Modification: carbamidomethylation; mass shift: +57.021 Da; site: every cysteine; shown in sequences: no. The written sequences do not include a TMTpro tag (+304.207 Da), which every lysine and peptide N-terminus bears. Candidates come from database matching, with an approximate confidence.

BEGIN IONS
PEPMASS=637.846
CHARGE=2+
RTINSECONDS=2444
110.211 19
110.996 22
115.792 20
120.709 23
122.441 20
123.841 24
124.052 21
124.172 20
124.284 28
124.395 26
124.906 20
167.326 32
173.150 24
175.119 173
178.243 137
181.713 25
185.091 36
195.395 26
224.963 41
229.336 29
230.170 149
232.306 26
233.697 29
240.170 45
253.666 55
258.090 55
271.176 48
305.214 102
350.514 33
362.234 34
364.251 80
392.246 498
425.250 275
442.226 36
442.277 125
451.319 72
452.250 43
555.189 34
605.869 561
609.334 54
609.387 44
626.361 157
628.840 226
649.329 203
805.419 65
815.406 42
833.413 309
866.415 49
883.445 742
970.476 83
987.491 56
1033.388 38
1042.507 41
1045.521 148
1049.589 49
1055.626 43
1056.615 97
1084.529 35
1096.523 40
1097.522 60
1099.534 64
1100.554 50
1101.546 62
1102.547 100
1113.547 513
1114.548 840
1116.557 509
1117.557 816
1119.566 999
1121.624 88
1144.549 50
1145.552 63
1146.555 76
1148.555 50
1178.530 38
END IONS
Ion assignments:
| m/z | ion |
|---|---|
| 883.445 | y8 |
| 392.246 | b1 |
| 833.413 | b5 |
| 425.250 | y4-NH3 |
| 628.840 | prec-H2O^2 |
| 649.329 | b3 |
| 175.119 | y1 |
| 626.361 | y6 |
| 442.277 | y4 |
| 305.214 | whole tag |
| 364.251 | a1 |
| 805.419 | a5 |
| 987.491 | b7 |
| 609.334 | y6-NH3 |
| 866.415 | y8-NH3 |
| 271.176 | y2-NH3 |
| 452.250 | internal PSPGI |
| 815.406 | b5-H2O |
| 442.226 | y8^2 |
Proposed sequence: SPCPSPGIR
Chance of being right: 95%
Elemental formula: C48[13C]7H92N14[15N]2O16S | Calculated monoisotopic mass: 1273.6773 Da | Bond coverage: 5 of 8 | Observed mass: 1273.677 Da

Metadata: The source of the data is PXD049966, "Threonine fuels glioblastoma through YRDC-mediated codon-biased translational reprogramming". Species: Homo sapiens. Conditions of this sample: strain: GSC456; material: glioblastoma stem cells; health: glioblastoma; fraction: 04. The proteins had been digested by trypsin. Mass spectrometer: Orbitrap Fusion Lumos. Fragmentation method: HCD.